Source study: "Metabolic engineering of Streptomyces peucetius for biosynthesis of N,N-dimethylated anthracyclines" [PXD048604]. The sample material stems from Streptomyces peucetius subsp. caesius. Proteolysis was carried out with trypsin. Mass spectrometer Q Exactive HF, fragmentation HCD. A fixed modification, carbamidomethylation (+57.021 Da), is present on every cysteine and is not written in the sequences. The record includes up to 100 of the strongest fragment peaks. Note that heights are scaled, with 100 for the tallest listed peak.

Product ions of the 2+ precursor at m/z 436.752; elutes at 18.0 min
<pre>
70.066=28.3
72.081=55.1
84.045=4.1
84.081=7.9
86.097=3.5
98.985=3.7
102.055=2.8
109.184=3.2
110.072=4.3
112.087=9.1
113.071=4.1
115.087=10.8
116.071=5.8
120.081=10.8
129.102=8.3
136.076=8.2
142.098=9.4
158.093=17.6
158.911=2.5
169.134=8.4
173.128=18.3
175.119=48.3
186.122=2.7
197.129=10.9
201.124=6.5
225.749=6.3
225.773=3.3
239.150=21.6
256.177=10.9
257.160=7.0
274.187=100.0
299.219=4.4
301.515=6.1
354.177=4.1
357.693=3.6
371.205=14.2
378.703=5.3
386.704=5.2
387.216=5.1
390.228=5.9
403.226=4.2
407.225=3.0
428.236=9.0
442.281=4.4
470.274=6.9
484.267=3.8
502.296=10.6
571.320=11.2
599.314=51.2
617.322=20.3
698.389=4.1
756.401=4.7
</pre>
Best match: VRDVEVR
Posterior probability: 99%
Modified residues: none
Elemental formula: C36H65N13O12
Monoisotopic mass: 871.4876 Da
Intensity explained: 68%
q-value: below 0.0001
Protein match: DsbA family protein (OGH68_11995, A0ABY6I830)
Taxon: Streptomyces peucetius
Observed mass: 871.489 Da
Order not shown by the fragments: none
Peaks accounted for: 175.12 -> y1 +R; 274.19 -> y2 +V; 403.23 -> y3 +E; 502.30 -> y4 +V; 617.32 -> y5 +D; 387.22 -> y6^2+ +R; 256.18 -> b2 +VR; 371.21 -> b3 +D; 470.27 -> b4 +V; 599.31 -> b5 +E; 698.39 -> b6 +V; 158.09 -> y1-17; 257.16 -> y2-17; 756.40 -> y6-17; 378.70 -> y6-17^2+; 239.15 -> b2-17; 354.18 -> b3-17; 442.28 -> a4; 571.32 -> a5; 428.24 -> precursor-17^2+; 72.08 -> imm. V; 84.05 -> imm. E-18; 102.06 -> imm. E; 112.09 -> imm. R-17